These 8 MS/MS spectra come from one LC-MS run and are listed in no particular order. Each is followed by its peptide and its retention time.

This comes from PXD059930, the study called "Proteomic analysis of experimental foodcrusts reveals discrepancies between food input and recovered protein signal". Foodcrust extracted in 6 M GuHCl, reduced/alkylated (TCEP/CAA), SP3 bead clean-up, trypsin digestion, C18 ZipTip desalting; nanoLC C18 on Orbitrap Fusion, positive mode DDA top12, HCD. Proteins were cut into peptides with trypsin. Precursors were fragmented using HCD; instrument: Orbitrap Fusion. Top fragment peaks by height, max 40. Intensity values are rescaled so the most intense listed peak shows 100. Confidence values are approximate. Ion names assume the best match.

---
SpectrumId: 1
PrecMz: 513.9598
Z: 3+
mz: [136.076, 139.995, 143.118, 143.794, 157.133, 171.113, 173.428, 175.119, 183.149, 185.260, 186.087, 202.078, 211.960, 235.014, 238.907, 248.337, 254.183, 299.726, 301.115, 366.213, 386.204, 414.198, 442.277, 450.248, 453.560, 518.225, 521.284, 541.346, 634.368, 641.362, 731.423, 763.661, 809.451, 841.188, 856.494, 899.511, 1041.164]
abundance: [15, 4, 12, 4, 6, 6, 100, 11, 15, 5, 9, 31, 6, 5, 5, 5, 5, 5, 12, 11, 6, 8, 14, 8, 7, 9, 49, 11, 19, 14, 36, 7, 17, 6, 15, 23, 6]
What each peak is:
521.284: y4
731.423: y6
899.511: y8
634.368: y5
809.451: b8
641.362: b6
301.115: b3
366.213: y6 2+
175.119: y1
186.087: b2
450.248: y3
414.198: b4
386.204: a4
Best match: GQDIKVPAPIAQFR, high, 99%
Eluted at 35.0 min

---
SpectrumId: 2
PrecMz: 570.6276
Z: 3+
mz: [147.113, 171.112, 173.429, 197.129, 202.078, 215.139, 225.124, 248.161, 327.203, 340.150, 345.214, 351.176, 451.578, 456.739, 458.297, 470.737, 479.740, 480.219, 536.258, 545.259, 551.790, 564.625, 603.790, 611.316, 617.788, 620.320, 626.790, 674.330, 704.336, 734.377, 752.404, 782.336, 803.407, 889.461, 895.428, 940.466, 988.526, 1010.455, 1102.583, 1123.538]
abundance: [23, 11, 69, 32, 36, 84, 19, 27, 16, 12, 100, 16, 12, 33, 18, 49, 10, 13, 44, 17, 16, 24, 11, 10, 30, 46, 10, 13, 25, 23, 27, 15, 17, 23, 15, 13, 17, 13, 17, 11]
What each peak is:
345.214: y3
215.139: a2
470.737: b8-H2O 2+
620.320: y10 2+
536.258: b9-H2O 2+
617.788: b10-H2O 2+
752.404: y6
248.161: y2
704.336: b6-H2O
564.625: precursor-H2O 3+
147.113: y1
734.377: y12 2+
889.461: y7
225.124: b2-H2O
458.297: y4
1102.583: y9
803.407: b7-H2O
545.259: b9 2+
988.526: y8
351.176: internal HNV
551.790: y9 2+
327.203: y3-H2O
480.219: internal DIHN
674.330: b11-H2O 2+
940.466: b8-H2O
340.150: b3-H2O
451.578: y11 3+
611.316: y10-H2O 2+
479.740: b8 2+
626.790: b10 2+
Best match: ELDIHNVHMYLPTK, high, 99%
Eluted at 34.4 min

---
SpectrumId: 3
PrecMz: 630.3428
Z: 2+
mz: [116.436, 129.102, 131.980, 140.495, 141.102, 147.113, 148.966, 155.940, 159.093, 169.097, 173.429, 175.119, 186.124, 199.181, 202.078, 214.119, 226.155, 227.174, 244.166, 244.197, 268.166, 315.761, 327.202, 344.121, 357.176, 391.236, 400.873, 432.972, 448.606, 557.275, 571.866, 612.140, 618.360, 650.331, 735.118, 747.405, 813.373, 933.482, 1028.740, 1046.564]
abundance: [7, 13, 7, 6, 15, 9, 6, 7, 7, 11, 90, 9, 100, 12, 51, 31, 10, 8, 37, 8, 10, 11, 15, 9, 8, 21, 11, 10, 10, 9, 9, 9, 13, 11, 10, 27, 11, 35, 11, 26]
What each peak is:
186.124: a2
244.166: y2
933.482: y7
214.119: b2
747.405: y6
1046.564: y8
391.236: y3
327.202: b3
618.360: y5
129.102: y1-H2O
226.155: y2-H2O
557.275: internal LWEQ
147.113: y1
357.176: internal EQV
159.093: imm W
Best match: NVLWEQVFPK, high, 99%
Eluted at 42.7 min

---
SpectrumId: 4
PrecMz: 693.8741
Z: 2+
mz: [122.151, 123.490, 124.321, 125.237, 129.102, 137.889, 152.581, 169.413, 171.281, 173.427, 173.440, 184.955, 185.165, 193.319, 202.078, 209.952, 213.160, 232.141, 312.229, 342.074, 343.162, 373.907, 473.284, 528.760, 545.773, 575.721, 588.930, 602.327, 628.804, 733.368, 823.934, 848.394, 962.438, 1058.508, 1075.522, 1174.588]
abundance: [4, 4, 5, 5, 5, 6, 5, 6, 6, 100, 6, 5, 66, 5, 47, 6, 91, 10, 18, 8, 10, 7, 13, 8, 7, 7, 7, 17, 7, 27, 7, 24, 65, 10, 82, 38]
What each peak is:
213.160: b2
1075.522: y9
185.165: a2
962.438: y8
1174.588: y10
733.368: y6
848.394: y7
312.229: b3
602.327: y5
473.284: y4
232.141: y2
343.162: internal LND
Best match: VLVLNDMEQLGR, high, 99%
Eluted at 40.1 min

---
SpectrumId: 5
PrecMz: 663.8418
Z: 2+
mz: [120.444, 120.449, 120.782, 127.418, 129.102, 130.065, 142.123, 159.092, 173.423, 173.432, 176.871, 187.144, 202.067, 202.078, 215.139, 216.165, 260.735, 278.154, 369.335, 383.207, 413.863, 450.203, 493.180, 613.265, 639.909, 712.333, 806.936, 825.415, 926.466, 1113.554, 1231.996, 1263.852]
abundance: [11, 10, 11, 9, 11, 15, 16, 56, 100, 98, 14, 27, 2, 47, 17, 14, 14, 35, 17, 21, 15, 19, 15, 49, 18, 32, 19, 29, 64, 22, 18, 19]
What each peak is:
926.466: y8
159.092: imm W
613.265: y5
278.154: y2
712.333: y6
825.415: y7
187.144: a2
383.207: b3-H2O
450.203: y4
215.139: b2
129.102: y1-H2O
Best match: LTWTLVYGDMK, high, 99%
Eluted at 43.0 min

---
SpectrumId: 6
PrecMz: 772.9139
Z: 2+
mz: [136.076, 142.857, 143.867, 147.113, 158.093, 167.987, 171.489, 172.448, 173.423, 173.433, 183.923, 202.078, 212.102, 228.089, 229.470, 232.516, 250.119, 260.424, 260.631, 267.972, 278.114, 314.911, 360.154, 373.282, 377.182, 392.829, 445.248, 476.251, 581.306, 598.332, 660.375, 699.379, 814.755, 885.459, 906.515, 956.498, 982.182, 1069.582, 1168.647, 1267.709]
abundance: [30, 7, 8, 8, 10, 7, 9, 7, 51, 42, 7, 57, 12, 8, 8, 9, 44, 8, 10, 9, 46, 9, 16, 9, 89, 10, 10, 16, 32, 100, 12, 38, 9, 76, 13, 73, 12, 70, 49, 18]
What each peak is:
598.332: y5
377.182: b3
885.459: y7
956.498: y8
1069.582: y9
1168.647: y10
278.114: b2
250.119: a2
699.379: y6
581.306: y5-NH3
136.076: imm Y
1267.709: y11
476.251: b4
360.154: b3-NH3
660.375: b6
158.093: y1-NH3
Best match: NYVVLAWTPPTQR, high, 99%
Eluted at 41.0 min

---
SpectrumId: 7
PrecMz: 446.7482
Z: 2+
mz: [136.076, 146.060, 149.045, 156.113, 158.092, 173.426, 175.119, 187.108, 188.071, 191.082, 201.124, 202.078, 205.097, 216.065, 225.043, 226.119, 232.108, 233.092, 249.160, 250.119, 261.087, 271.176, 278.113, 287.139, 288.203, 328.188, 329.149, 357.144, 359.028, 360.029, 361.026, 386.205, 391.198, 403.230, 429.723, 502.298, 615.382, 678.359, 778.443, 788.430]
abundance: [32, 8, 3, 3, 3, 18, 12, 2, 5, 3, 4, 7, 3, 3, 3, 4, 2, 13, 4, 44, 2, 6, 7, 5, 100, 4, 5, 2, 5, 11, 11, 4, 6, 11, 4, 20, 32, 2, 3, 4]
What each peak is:
288.203: y2
250.119: a2
615.382: y5
136.076: imm Y
502.298: y4
175.119: y1
403.230: y3
278.113: b2
391.198: b3
271.176: y2-NH3
328.188: internal LVD
386.205: y3-NH3
158.092: y1-NH3
778.443: y6
261.087: b2-NH3
Best match: NYLVDIR, high, 99%
Eluted at 33.9 min

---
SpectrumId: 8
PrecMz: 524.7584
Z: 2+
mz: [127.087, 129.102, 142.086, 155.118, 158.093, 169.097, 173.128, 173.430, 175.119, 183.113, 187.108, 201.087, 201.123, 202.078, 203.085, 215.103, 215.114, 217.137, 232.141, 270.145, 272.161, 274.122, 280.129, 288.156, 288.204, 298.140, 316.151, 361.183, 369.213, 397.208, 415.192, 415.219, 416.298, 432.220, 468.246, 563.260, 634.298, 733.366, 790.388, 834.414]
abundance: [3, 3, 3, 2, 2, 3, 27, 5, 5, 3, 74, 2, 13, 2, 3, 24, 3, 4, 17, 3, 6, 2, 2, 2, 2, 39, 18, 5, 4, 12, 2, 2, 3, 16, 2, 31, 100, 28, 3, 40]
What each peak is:
634.298: y6
187.108: a2
834.414: y8
298.140: b3-H2O
563.260: y5
733.366: y7
173.128: internal VT-CO
215.103: b2
316.151: b3
232.141: y2
432.220: y4
201.123: internal VT
397.208: b4-H2O
272.161: internal TVA
175.119: y1
361.183: y3
203.085: internal AM
183.113: internal VT-H2O
215.114: y2-NH3
274.122: internal AMA
158.093: y1-NH3
415.219: b4
201.087: internal AE
468.246: b5-H2O
288.156: a3
415.192: y4-NH3
Best match: DVTVAMAEGR, high, 99%
Eluted at 31.3 min